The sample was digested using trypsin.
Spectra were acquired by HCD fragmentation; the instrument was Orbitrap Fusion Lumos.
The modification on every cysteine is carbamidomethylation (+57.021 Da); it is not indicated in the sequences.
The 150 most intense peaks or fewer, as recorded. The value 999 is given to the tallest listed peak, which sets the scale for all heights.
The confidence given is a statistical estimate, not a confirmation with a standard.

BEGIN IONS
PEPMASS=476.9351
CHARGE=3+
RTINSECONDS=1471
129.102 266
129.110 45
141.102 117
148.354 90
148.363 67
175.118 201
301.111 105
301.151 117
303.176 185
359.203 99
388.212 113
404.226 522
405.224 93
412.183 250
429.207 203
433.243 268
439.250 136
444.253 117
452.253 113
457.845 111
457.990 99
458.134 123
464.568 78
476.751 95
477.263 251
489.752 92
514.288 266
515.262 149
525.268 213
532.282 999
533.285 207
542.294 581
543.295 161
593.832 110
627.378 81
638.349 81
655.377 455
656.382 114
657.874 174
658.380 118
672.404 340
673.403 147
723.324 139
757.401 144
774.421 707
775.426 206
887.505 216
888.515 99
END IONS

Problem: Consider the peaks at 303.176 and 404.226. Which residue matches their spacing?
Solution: With a residue mass of 101.048, threonine (T) matches the gap of 101.050.

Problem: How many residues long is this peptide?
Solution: It has 11 residues.

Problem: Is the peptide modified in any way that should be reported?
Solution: Yes, it is modified: a diglycine remnant of ubiquitin on K7.

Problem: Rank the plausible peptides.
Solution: KGDQILK[+114.0429]QTQR
Confidence in the match: 0.99

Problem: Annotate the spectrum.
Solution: 175.118 y1 | 301.151 b3 | 303.176 y2 | 404.226 y3 | 412.183 b4-17 | 429.207 b4 | 444.253 y6^2+ | 515.262 y4-17 | 525.268 b5-17 | 532.282 y4 | 533.285 y4 isotope | 542.294 b5 | 543.295 b5 isotope | 627.378 a6 | 638.349 b6-17 | 655.377 b6 | 656.382 b6 isotope | 757.401 y5-17 | 774.421 y5 | 775.426 y5 isotope | 887.505 y6 | 888.515 y6 isotope

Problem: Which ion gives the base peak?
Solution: Ion: y4. m/z: 532.282. Corresponds to the last 4 residues (QTQR), charge 1+.